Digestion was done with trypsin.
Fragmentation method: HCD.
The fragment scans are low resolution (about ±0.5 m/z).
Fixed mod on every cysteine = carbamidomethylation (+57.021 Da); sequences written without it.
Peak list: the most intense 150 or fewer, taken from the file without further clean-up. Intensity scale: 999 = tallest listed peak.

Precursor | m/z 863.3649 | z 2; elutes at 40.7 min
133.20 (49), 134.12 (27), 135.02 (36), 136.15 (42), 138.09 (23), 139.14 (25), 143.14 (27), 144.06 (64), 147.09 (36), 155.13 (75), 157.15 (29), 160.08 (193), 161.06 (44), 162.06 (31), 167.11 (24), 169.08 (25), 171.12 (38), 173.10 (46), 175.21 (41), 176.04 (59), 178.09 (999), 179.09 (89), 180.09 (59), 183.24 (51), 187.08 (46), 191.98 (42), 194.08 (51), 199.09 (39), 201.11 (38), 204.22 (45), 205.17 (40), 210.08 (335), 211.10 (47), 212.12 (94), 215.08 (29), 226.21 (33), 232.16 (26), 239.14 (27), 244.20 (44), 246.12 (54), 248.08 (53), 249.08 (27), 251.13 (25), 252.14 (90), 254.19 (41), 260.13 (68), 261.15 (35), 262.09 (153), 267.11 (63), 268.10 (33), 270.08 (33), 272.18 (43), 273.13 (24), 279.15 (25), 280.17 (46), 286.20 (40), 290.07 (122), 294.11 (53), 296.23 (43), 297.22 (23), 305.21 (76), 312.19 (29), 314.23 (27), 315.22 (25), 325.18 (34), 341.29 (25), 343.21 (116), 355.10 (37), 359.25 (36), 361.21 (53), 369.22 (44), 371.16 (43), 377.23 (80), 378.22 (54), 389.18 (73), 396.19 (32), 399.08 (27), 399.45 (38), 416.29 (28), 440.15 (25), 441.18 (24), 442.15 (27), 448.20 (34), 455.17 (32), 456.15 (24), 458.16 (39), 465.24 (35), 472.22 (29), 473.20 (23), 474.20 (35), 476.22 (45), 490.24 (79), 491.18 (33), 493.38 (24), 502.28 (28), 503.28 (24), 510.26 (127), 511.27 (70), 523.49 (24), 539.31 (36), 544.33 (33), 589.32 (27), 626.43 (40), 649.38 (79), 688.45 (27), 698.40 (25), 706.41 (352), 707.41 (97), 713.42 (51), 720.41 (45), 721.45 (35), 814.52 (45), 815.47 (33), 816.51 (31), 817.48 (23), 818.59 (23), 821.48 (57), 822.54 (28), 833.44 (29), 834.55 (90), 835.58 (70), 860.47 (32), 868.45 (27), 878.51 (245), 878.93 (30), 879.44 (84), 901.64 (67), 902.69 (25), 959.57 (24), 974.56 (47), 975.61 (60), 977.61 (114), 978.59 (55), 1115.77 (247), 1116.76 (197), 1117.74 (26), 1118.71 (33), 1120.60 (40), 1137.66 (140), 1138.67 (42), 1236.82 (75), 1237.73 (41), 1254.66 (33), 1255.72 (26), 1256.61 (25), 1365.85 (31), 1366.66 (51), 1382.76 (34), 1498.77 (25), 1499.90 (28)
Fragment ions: y1 at 147.09; b2-H2O at 183.24; y2 at 204.22; y3 at 305.21; b3-H2O at 343.21; b3 at 361.21; y4 at 465.24; b4-H2O at 472.22; b4 at 490.24; b4 isotope at 491.18; b5 at 589.32; y6 at 649.38; y7-H2O at 688.45; y7 at 706.41; y7 isotope at 707.41; y8 at 821.48; y8 isotope at 822.54; y9-H2O at 860.47; y9 at 878.51; y10-H2O at 959.57; y10 at 977.61; y10 isotope at 978.59; y11 at 1137.66; y11 isotope at 1138.67
Leading candidate: LSCEVCVGDGPSCTGK - 99%
Explained intensity: 21% | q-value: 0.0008 | Neutral mass: 1724.715 Da | Order not shown by the fragments: L1-C3, P11-S12